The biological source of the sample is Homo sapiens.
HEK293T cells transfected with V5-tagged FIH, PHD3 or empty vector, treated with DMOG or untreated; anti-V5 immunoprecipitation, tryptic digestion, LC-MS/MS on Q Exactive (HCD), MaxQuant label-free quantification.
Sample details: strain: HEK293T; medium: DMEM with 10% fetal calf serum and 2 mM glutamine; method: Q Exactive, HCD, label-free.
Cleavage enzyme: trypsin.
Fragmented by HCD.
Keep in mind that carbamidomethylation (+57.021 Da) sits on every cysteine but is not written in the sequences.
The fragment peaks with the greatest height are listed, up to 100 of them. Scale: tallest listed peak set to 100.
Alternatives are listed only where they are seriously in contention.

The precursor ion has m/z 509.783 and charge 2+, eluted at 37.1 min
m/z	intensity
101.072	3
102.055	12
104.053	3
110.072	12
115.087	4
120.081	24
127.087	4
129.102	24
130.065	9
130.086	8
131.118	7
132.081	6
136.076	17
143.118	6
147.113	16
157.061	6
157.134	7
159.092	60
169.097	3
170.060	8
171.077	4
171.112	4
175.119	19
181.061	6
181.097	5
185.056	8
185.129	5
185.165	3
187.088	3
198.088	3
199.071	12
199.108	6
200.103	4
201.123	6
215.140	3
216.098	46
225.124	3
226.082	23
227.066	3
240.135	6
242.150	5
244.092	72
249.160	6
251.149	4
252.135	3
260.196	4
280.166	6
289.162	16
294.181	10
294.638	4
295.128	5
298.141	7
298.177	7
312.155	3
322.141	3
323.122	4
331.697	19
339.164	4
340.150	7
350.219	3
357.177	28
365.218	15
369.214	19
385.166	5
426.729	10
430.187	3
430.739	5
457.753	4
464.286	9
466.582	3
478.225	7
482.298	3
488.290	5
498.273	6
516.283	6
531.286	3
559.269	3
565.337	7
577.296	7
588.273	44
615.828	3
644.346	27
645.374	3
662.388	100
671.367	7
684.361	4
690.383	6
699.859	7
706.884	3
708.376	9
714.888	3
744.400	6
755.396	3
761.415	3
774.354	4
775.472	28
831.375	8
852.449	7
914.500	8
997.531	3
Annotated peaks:
y1 +K: 147.113
y2 +F: 294.181
y3 +A: 365.218
y4 +V: 464.286
y5 +T: 565.337
y6 +P: 662.388
y6++: 331.697
y7 +L: 775.472
b2 +NE: 244.092
b3 +L: 357.177
y1-H2O: 129.102
y1-NH3: 130.086
b2-H2O: 226.082
b2-NH3: 227.066
b3-H2O: 339.164
b3-NH3: 340.150
a2: 216.098
internal-VA-CO: 143.118
internal-VA: 171.112
internal-PT-H2O: 181.097
internal-PT: 199.108
internal-TV: 201.123
internal-PTV-H2O: 280.166
internal-PTV: 298.177
internal-PTVA: 369.214
internal-PTVAF: 516.283
imm. E: 102.055
imm. F: 120.081
Candidates, best first:
* NELPTVAFK [almost certain]
Monoisotopic mass: 1017.5495 Da
Intensity explained: 50%
Cleavages seen: 7 of 8
Protein match: Guanine nucleotide-binding protein-like 3-like protein (GNL3L, Q9NVN8)
Location: 192-200
Organism: Homo sapiens
Order not shown by the fragments: N1-E2